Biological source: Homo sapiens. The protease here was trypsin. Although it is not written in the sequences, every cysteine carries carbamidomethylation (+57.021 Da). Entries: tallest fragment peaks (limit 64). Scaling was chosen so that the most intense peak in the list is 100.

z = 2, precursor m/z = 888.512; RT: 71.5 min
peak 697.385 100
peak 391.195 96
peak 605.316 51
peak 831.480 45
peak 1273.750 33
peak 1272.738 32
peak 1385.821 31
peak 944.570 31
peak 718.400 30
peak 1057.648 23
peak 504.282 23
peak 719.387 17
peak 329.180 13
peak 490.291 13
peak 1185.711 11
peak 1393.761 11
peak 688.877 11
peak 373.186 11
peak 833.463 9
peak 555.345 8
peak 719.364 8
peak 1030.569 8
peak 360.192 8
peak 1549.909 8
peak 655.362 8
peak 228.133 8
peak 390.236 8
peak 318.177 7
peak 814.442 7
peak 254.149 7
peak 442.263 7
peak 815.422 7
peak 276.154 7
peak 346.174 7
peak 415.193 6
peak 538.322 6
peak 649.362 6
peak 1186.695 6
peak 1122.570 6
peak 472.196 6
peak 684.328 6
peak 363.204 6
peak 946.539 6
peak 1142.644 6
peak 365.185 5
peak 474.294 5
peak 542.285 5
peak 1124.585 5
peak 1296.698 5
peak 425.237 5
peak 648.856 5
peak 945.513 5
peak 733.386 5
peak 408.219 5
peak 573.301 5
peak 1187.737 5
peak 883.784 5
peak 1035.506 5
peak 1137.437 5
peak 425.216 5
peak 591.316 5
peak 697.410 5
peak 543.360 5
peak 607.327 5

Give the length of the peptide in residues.
It contains 15 residues.

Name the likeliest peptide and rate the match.
NLYLSQLIILDTLEK (99%)

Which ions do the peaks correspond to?
  228.133 b2
  276.154 y2
  329.180 internal LSQ
  363.204 a3
  373.186 b3-H2O
  390.236 internal LYL
  391.195 b3
  442.263 internal LSQL
  490.291 y4
  504.282 b4
  573.301 b5-H2O
  591.316 b5
  605.316 y5
  718.400 y6
  719.364 b6
  814.442 b7-H2O
  815.422 b7-NH3
  831.480 y7
  944.570 y8
  1057.648 y9
  1185.711 y10
  1272.738 y11
  1273.750 y11 isotope
  1385.821 y12